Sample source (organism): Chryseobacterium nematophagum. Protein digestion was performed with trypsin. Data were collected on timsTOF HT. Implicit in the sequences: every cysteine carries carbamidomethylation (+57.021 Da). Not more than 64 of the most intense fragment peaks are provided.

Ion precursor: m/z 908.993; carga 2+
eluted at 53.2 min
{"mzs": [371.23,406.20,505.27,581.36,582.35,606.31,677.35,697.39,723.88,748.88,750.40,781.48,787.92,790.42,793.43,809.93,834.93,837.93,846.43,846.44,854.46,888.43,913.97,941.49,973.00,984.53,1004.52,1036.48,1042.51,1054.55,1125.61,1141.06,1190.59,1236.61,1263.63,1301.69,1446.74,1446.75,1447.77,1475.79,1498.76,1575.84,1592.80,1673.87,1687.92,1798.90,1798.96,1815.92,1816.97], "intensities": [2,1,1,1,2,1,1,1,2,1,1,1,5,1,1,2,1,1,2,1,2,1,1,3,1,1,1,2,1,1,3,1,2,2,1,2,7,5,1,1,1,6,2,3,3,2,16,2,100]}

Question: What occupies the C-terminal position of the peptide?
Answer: R (arginine).

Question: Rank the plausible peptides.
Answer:
1. ELKPISLMDLATVCAR [99%]

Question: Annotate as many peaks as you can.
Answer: 371.23 [b3], 505.27 [b9-H2O²⁺], 581.36 [b5], 606.31 [y5], 677.35 [y6], 697.39 [b13-H2O²⁺], 723.88 [y13²⁺], 781.48 [b7], 787.92 [y14²⁺], 790.42 [y7], 888.43 [y8-NH3], 1036.48 [y9], 1236.61 [y11], 1446.74 [y13], 1687.92 [y15], 1816.97 [parent]

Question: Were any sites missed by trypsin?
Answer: Missed cleavages: none.

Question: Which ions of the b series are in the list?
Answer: b3, b5 and b7.

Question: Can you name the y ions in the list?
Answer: y5, y6, y7, y9, y11, y13, y14 and y15.